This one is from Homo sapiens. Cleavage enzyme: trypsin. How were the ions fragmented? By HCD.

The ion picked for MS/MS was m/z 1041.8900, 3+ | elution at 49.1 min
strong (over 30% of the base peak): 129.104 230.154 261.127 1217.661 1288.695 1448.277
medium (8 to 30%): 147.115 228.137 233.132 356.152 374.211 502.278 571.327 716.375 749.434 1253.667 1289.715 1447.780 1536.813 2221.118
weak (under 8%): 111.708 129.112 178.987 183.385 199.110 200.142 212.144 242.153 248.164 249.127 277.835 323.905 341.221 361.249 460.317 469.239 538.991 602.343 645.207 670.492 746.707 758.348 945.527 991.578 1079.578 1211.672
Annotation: y_1 147.115 | y_2 248.164 | y_3 361.249 | y_4 460.317 | y_7 749.434 | y_11 1217.661 | y_12 1288.695 | y_14 1536.813 | y_27++ 1447.780 | b_2 230.154 | b_8 945.527 | y_1-H2O 129.104 | b_2-H2O 212.144 | b_12-H2O 1211.672 | int(IGG) 228.137 | int(IQV) 341.221 | int(PEE) 356.152 | int(PYI) 374.211 | int(PYIQVD) 716.375 | y_27++ isotope 1448.277
Candidates, best first:
- TKPYIQVDIGGGQ(deam)TKTFAPEEISAMVLTK, probability 0.75
- TKPYIQ(deam)VDIGGGQTKTFAPEEISAMVLTK, probability 0.10
The fragments leave the site open.
Protein match: Endoplasmic reticulum chaperone BiP (HSPA5, P11021); Protein positions: 124-152; Precursor neutral mass: 3122.648 Da